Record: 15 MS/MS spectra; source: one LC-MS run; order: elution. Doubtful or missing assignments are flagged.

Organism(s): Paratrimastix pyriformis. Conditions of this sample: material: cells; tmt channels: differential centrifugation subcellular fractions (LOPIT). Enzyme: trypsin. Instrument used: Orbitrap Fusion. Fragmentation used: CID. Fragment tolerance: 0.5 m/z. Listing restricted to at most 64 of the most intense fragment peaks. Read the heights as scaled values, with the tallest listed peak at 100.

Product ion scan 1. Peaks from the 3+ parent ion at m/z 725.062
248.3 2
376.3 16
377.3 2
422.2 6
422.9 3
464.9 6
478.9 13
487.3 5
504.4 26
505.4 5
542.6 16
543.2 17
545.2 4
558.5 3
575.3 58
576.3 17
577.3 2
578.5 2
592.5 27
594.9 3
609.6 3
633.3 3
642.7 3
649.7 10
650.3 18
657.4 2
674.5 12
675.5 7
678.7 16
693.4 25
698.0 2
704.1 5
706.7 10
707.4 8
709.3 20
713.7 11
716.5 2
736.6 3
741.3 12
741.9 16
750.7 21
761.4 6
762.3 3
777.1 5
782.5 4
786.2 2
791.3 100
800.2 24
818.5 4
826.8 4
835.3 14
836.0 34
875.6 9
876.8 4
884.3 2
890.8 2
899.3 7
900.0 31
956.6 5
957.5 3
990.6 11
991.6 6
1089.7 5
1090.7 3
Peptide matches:
1. (tmt)-SHIM(ox)EIQVN(deam)GGSVAQK(tmt) - near certain, 98%
Neutral mass: 2172.164 Da
What each peak is: 575.3 y3, 592.5 b8^2, 504.4 y2, 800.2 b13^2, 750.7 b12^2, 650.3 b9^2, 576.3 y3 isotope, 678.7 b10^2, 376.3 y1, 835.3 b14^2, 478.9 b6^2, 674.5 y4, 990.6 y8, 706.7 b11^2, 875.6 y7, 675.5 y4 isotope, 422.2 b5^2, 761.4 y5, 991.6 y8 isotope, 505.4 y2 isotope, 956.6 b6, 1089.7 y9, 876.8 y7 isotope, 818.5 y6, 1090.7 y9 isotope, 957.5 b6 isotope, 762.3 y5 isotope, 609.6 y10^2, 377.3 y1 isotope

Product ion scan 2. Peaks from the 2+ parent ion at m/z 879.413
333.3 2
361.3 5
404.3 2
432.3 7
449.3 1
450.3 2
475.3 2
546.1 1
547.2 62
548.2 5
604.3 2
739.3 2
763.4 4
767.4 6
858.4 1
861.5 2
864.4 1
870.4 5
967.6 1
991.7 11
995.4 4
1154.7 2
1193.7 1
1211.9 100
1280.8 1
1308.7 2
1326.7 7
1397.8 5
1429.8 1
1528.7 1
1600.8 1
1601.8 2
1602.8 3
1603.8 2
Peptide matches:
1. (tmt)-MAN(deam)GYPMPSSYGPR - near certain, 99%
Neutral mass: 1756.811 Da
What each peak is: 1211.9 y11, 547.2 b3, 991.7 y9, 1326.7 y12, 432.3 b2, 767.4 b5, 1397.8 y13, 361.3 b1, 870.4 p-18^2, 548.2 b3 isotope, 995.4 b7, 763.4 y7, 1308.7 y12-18, 1154.7 y10, 333.3 a1, 739.3 a5, 604.3 b4, 404.3 a2, 1429.8 b11

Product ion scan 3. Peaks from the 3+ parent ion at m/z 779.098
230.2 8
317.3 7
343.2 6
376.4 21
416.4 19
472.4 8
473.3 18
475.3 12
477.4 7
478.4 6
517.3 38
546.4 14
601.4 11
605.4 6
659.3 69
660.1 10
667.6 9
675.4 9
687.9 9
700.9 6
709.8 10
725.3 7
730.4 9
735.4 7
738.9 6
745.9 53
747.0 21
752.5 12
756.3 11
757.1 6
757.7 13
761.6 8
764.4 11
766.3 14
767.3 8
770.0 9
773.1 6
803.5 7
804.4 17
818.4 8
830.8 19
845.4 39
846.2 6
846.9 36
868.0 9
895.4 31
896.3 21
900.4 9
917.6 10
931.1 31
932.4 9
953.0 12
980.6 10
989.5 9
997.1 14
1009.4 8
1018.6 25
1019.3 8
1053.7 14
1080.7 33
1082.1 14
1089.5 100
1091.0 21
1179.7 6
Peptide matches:
1. (tmt)-LEEEDK(tmt)N(deam)TIEEAVK(tmt) - near certain, 99%
Neutral mass: 2334.272 Da
What each peak is: 659.3 b7^2, 745.9 y9^2, 845.4 b5, 895.4 b11^2, 931.1 b12^2, 1018.6 y7, 376.4 y1, 830.8 b10^2, 804.4 y5, 997.1 y13^2, 766.3 b9^2, 546.4 y3, 475.3 y2, 601.4 b3, 980.6 b13^2, 917.6 y6, 709.8 b8^2, 675.4 y4, 932.4 y12^2, 730.4 b4, 868.0 y11^2, 472.4 b2, 803.5 y10^2, 343.2 b1, 773.1 p-18^3, 700.9 b8-18^2, 846.2 b5 isotope

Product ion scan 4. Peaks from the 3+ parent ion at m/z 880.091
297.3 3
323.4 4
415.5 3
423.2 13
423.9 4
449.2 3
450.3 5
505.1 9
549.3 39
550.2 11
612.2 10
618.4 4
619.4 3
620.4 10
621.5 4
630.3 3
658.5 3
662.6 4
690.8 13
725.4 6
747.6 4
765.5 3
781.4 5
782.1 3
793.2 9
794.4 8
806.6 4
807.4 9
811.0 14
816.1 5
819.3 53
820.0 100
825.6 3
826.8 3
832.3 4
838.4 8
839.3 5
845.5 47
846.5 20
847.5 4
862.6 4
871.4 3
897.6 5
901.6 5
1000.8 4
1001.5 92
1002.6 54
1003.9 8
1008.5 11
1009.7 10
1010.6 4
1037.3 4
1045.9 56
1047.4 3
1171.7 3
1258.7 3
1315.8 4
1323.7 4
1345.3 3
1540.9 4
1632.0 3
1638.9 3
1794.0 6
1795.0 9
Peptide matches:
1. (tmt)-GYPAYGYPPQGSYYPQAPYGGR - near certain, 99%
Neutral mass: 2637.251 Da
What each peak is: 1001.5 b7, 1045.9 b17^2, 1002.6 b7 isotope, 819.3 y15^2, 845.5 y8, 549.3 y5, 846.5 y8 isotope, 690.8 b11^2, 423.2 y8^2, 1008.5 y9, 550.2 y5 isotope, 620.4 y6, 807.4 b13-18^2 or b13-17^2, 505.1 y9^2, 838.4 b6, 1794.0 b14, 725.4 b12-18^2, 897.6 b14^2, 781.4 b5, 816.1 b13^2, 839.3 b6 isotope, 450.3 b2, 618.4 b4, 1323.7 b10, 1540.9 y14, 621.5 y6 isotope, 630.3 y11^2, 1258.7 y11, 658.5 y12^2, 1171.7 y10

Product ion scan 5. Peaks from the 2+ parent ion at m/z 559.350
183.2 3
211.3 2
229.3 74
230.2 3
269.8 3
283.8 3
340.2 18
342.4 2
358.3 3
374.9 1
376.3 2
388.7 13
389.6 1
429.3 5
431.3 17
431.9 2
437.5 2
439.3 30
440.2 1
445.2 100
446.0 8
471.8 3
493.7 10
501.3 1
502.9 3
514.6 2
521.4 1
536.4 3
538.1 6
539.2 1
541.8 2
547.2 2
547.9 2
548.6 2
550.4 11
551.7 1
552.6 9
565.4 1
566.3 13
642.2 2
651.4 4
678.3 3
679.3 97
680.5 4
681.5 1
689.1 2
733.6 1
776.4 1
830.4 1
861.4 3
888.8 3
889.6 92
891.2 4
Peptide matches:
1. (tmt)-QAHLPLPL - near certain, 99%
Neutral mass: 1116.685 Da
What each peak is: 445.2 b6^2, 679.3 b4, 889.6 b6, 229.3 y2, 439.3 y4, 340.2 b4^2, 388.7 b5^2, 566.3 b3, 550.4 p-18^2, 493.7 b7^2, 552.6 y5, 429.3 b2, 680.5 b4 isotope, 651.4 a4, 358.3 b1, 211.3 y2-18, 342.4 y3, 440.2 y4 isotope

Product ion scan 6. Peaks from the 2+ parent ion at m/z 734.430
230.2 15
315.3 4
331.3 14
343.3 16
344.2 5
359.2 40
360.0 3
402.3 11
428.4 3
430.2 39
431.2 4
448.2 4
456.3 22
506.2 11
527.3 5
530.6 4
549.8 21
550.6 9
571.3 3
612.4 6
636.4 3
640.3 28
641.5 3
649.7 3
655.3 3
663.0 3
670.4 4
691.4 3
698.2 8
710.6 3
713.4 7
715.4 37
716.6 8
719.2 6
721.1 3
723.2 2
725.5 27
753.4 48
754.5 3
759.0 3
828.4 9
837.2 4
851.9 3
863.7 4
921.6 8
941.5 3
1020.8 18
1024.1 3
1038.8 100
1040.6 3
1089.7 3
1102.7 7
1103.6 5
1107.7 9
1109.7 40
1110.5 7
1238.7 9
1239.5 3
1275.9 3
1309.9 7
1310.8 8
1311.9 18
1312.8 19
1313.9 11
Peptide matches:
1. (tmt)-EAPLLPAVSWR - near certain, 99%
Neutral mass: 1466.845 Da
What each peak is: 1038.8 y9, 753.4 b5, 359.2 b1, 1109.7 y10, 430.2 b2, 715.4 y6, 640.3 b4, 1020.8 b8, 343.3 y2-18, 331.3 a1, 402.3 a2, 828.4 y7, 1107.7 b9, 716.6 y6 isotope, 921.6 b7, 1110.5 y10 isotope, 612.4 a4, 527.3 b3, 448.2 y3, 1089.7 b9-18, 641.5 b4 isotope, 754.5 b5 isotope, 941.5 y8

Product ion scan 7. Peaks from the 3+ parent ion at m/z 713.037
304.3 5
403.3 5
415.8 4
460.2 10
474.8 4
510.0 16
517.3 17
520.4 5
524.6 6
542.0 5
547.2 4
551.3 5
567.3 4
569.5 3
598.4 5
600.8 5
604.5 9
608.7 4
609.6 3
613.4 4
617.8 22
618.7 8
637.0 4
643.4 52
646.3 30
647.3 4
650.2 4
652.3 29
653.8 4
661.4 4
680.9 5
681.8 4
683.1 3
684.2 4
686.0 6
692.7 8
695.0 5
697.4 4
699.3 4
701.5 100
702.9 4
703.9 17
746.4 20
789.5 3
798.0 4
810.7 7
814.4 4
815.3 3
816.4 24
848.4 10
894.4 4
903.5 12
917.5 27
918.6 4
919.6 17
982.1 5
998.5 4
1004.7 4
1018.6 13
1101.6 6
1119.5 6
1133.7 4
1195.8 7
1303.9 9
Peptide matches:
1. (tmt)-FGIN(deam)SVAVDTSVAENVER - very likely, 90%
Neutral mass: 2136.089 Da
What each peak is: 646.3 y5, 652.3 b11-18^2, 917.5 b16^2, 816.4 y7, 617.8 b10^2, 746.4 b13^2, 517.3 y4, 919.6 b7, 510.0 b8^2, 1018.6 b8, 903.5 y8, 460.2 b7^2, 848.4 b6, 1119.5 y10, 982.1 b17^2, 304.3 y2, 695.0 y13^2, 403.3 y3, 661.4 b11^2, 547.2 b3, 567.3 b9^2, 647.3 y5 isotope, 1133.7 b9, 699.3 y6-18

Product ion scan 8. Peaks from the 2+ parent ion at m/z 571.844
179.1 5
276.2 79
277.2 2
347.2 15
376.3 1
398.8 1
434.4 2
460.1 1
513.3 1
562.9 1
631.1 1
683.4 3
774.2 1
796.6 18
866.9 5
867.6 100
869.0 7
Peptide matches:
1. (tmt)-LVAGLIAPC(cam) - near certain, 99%
Neutral mass: 1141.673 Da
What each peak is: 867.6 b7, 276.2 y2, 796.6 b6, 347.2 y3, 179.1 y1

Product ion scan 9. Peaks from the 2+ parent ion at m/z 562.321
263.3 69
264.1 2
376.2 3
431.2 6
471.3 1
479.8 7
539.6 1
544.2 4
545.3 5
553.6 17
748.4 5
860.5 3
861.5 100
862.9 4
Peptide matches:
1. (tmt)-VFASNLPF - likely, 75%
Neutral mass: 1122.627 Da
What each peak is: 861.5 b6, 263.3 y2, 553.6 p-18^2, 748.4 b5, 376.2 y3

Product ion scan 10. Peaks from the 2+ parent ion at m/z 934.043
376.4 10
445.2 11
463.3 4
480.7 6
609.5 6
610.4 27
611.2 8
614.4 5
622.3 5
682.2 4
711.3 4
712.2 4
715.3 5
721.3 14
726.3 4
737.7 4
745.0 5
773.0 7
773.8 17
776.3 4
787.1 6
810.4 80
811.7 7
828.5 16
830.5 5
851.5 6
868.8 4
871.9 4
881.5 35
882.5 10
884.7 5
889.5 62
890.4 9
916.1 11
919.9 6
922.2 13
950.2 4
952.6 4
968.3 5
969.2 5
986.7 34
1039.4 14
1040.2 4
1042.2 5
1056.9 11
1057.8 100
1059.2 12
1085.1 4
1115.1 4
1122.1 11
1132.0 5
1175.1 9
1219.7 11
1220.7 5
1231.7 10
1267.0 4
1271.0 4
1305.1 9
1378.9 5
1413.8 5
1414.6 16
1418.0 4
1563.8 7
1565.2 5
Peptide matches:
1. (tmt)-GLTLTLSAAPGPLEQVA - very likely, 90%
Neutral mass: 1866.071 Da
What each peak is: 1057.8 b9, 810.4 y8, 881.5 y9, 986.7 b8, 828.5 b6, 1039.4 y11, 882.5 y9 isotope, 1563.8 y16-17, 715.3 b5, 614.4 b4, 952.6 y10

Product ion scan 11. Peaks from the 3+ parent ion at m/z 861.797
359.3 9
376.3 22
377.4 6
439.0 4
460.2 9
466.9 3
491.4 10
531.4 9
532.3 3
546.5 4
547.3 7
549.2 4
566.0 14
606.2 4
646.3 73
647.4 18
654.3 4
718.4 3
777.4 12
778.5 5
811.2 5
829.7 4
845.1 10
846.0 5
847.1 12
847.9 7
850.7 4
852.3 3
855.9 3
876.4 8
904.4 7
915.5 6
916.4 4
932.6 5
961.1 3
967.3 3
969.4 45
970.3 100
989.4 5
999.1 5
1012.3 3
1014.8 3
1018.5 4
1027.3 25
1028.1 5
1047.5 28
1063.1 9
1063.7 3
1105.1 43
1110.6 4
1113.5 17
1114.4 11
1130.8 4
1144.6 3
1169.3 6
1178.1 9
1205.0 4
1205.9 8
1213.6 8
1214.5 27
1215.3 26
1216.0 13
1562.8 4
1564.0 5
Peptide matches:
1. (tmt)-ETAN(deam)MVSFLTEVVGIRDDK(tmt) - near certain, 99%
Neutral mass: 2582.369 Da
What each peak is: 646.3 b4, 969.4 y15^2, 1047.5 b17^2, 1027.3 y16^2, 376.3 y1, 647.4 b4 isotope, 1113.5 y18^2, 566.0 y8^2, 777.4 b5, 491.4 y2, 531.4 b3, 359.3 b1, 1063.1 y17^2, 460.2 b2, 876.4 b6, 377.4 y1 isotope, 811.2 y12^2, 778.5 b5 isotope, 932.6 y6, 606.2 y3, 1130.8 y8, 1110.6 b8, 466.9 y6^2, 532.3 b3 isotope, 718.4 b11-18^2

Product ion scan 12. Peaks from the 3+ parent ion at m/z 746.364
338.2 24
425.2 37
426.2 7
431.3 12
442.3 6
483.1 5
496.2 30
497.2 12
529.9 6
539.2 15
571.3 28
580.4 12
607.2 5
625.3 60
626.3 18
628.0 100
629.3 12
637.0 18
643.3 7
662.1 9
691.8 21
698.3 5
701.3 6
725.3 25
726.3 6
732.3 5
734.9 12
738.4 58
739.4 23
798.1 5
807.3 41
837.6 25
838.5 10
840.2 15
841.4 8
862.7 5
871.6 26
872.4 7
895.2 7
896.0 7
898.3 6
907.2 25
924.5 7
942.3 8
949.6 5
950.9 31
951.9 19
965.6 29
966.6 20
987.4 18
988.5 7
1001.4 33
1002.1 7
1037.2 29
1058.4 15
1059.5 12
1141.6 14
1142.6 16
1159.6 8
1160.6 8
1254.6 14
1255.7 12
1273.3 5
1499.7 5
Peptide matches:
1. (tmt)-GTC(triox)WDFATIQVLEASYR - very likely, 85%
Neutral mass: 2236.070 Da
What each peak is: 628.0 b9-18^2, 625.3 y5, 738.4 y6, 807.3 b12^2, 425.2 y3, 950.9 b15^2, 496.2 y4, 965.6 y8, 571.3 b8-18^2, 871.6 b13^2, 837.6 y7, 725.3 b4, 907.2 b14^2, 338.2 y2, 739.4 y6 isotope, 691.8 b10-18^2, 966.6 y8 isotope, 987.4 b6, 637.0 b9^2, 626.3 y5 isotope, 539.2 b3, 1058.4 b7, 840.2 b5, 497.2 y4 isotope, 1059.5 b7 isotope, 580.4 b8^2, 838.5 y7 isotope, 841.4 b5 isotope, 1159.6 b8, 988.5 b6 isotope, 426.2 y3 isotope, 529.9 b7^2, 726.3 b4 isotope, 607.2 y5-18, 483.1 y8^2, 1499.7 b11

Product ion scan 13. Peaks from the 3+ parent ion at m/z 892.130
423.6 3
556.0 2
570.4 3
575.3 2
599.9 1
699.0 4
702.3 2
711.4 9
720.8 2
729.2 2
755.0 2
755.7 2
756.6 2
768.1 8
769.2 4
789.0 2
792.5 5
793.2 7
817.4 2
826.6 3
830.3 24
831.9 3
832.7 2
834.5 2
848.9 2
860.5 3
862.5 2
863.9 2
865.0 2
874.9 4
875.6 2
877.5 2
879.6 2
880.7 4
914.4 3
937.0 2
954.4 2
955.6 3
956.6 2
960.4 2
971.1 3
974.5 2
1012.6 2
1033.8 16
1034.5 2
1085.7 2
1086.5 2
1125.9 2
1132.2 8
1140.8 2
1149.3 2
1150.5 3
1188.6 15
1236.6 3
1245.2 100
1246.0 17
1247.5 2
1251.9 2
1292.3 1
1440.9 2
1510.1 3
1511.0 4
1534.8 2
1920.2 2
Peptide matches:
1. (tmt)-FAEQEWESQGIQGAQFPVLIPA - very likely, 90%
Neutral mass: 2673.368 Da
What each peak is: 1033.8 b16^2, 711.4 b10^2, 768.1 b11^2, 831.9 b12^2, 860.5 b13^2, 1236.6 b8, 955.6 y9, 834.5 b5, 1534.8 b11, 956.6 y9 isotope

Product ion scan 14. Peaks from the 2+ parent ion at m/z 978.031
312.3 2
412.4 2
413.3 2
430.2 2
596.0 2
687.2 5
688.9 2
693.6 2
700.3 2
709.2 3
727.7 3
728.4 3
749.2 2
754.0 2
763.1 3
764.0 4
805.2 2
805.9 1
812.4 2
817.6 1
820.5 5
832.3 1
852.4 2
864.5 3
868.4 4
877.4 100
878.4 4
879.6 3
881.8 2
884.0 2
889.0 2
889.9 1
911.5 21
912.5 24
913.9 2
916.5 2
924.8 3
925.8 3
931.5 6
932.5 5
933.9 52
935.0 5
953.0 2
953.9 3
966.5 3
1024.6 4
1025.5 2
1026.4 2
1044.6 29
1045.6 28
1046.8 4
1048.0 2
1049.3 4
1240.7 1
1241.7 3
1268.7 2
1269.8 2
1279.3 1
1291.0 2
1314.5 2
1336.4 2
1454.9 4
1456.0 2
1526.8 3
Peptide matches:
1. (tmt)-NTEIDELPVDVANLLA - very likely, 90%
Neutral mass: 1954.047 Da
What each peak is: 1044.6 b7, 911.5 y9, 931.5 b6, 932.5 b6 isotope, 1024.6 y10, 1454.9 b11, 1025.5 y10 isotope, 1456.0 b11 isotope, 430.2 y4, 1240.7 b9

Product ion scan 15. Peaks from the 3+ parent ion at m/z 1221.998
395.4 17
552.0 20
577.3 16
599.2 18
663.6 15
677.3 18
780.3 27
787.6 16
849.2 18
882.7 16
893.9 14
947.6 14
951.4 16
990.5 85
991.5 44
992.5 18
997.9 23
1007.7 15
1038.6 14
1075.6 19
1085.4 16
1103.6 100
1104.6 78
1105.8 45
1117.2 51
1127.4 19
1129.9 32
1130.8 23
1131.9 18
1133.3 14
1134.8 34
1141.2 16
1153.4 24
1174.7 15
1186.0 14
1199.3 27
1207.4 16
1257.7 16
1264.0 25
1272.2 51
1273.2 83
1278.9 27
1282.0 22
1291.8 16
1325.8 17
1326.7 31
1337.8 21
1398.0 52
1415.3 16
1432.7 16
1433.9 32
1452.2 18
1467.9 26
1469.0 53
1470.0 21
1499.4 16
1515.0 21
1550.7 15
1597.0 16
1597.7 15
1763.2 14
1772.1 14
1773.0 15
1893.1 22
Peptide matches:
1. (tmt)-VM(ox)TPILGATPVAAPVVEGPNAETVLPLLTEMMR selected as M+1 - toss-up, 45%
2. (tmt)-VM(ox)TPILGATPVAAPVVEGPN(deam)AETVLPLLTEMMR - toss-up, 40%
The 1 Da shift has two readings: isotope or deamidation.
Neutral mass: 3662.972 Da (M+1 peak)
What each peak is (best match): 1103.6 y9, 990.5 y8, 1104.6 y9 isotope, 991.5 y8 isotope, 1129.9 b9, 780.3 y6, 1467.9 b13, 1130.8 b9 isotope, 1325.8 b11, 577.3 b3, 787.6 b5, 1432.7 y12, 951.4 y17^2, 663.6 b11^2, 1773.0 y16 isotope, 1763.2 b16, 1772.1 y16